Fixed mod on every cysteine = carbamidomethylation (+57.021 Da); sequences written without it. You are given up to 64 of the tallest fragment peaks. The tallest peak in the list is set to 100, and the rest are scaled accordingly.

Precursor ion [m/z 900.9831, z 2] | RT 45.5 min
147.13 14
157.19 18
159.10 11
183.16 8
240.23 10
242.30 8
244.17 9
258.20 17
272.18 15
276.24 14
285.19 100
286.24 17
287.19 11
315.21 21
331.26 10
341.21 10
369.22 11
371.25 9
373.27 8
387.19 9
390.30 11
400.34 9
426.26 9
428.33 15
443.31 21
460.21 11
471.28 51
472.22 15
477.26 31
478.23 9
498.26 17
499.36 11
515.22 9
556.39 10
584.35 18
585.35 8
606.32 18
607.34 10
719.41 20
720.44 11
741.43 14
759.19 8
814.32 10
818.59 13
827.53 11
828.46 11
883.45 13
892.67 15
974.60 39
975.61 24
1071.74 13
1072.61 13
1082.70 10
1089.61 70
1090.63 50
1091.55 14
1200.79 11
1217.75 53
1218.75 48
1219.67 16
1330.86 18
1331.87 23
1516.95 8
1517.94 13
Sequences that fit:
1. GVQWIKN(deam)GVVLESNEK, probability 0.98
Modifications: deamidation on N7 | Molecular formula: C80H129N21O26 | Monoisotopic mass: 1799.9418 Da | Mass error: +5.5 ppm | Intensity explained: 66% | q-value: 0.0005 | Source protein: Titin (TTN, Q8WZ42) | Position in protein: 2737-2752 | Stretches of unproven order: G1-V2, G8-V9
Peak labels:
147.13 y1
276.24 y2
390.30 y3
477.26 y4
606.32 y5
719.41 y6
818.59 y7
974.60 y9
1089.61 y10
1217.75 y11
1330.86 y12
1516.95 y13
759.19 y13++
157.19 b2
285.19 b3
471.28 b4
584.35 b5
827.53 b7
1082.70 b10
258.20 y2-H2O
373.27 y3-NH3
460.21 y4-NH3
443.31 a4
556.39 a5
159.10 imm W
472.22 b4 13C
478.23 y4 13C
585.35 b5 13C
720.44 y6 13C
975.61 y9 13C
1090.63 y10 13C
1218.75 y11 13C

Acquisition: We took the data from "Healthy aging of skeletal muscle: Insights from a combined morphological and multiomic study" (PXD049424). Species sampled: Homo sapiens. Sample details: material: skeletal muscle biopsy; clinical group: healthy (no neuromuscular disorder); extract: whole tissue protein lysate, tryptic digest. Protease: trypsin. MS instrument: Orbitrap Fusion Lumos | fragmentation: HCD. Expect fragment mass errors of up to 0.5 m/z.